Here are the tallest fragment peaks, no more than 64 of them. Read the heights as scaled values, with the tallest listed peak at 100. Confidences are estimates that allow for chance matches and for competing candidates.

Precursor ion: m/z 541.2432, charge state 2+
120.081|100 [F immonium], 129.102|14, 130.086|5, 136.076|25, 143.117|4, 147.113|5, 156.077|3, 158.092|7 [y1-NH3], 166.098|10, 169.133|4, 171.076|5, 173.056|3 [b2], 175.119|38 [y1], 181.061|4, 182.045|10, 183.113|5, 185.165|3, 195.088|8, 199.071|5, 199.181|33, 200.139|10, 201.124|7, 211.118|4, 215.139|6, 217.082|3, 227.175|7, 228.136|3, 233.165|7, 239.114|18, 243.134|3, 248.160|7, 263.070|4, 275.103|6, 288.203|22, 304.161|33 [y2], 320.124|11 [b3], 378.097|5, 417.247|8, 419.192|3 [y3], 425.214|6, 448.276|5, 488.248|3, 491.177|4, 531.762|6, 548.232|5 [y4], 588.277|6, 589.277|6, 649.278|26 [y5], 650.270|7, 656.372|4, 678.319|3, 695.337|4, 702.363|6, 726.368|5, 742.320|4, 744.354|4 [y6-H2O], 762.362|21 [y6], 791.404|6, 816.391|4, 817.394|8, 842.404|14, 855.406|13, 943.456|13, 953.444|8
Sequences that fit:
#1 DGFLTEDER	very high, 99%
Molecular formula: C45H68N12O19
Calculated monoisotopic mass: 1080.4724 Da
Precursor error: -0.5 ppm
Explained intensity: 39%
Protein: Collectrin (Cltrn, Q9ESG4)
Organism: Mus musculus
Specificity: one end was not made by the enzyme
Order not shown by the fragments: D1-G2

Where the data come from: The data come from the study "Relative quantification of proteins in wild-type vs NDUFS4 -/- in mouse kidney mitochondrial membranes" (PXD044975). The material is from Mus musculus. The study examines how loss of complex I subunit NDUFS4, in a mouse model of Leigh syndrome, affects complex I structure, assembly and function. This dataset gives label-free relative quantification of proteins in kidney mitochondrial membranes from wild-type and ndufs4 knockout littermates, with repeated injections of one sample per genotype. Sample details: material: kidney mitochondrial membranes; genotype: wild type; health: healthy; time: age 4-5 weeks. Proteolysis was carried out with trypsin. MS instrument: Q Exactive HF | fragmentation: HCD.